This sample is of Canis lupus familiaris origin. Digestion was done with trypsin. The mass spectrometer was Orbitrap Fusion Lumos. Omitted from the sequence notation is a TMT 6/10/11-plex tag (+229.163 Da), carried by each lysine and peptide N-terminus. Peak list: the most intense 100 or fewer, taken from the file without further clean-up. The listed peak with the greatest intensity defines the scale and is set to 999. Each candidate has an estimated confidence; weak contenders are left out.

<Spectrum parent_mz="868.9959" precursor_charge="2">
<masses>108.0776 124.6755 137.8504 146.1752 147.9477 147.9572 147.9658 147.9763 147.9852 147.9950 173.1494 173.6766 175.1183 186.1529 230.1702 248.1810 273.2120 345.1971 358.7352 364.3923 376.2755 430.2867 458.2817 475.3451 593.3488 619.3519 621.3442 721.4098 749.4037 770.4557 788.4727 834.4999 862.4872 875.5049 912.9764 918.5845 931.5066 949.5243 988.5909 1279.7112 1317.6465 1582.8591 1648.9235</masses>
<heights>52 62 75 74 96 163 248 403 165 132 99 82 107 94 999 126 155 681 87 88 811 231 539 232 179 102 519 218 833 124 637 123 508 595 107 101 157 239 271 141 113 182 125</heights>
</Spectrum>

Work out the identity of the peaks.
cleaved tag: 230.1702
b4: 749.4037
y1: 376.2755
b1: 345.1971
y5: 788.4727
y6: 875.5049
b2: 458.2817
b3: 621.3442
b5: 862.4872
y7: 988.5909
b6: 949.5243
y2: 475.3451
a2: 430.2867
a4: 721.4098
a3: 593.3488
b6-H2O: 931.5066
y9: 1279.7112
y5-H2O: 770.4557

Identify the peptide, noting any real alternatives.
DLYQLSPSEVK, very strong, 99%

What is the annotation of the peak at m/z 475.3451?
The peak at m/z 475.3451 is assigned to y2, which represents the last 2 residues (VK), charge 1+.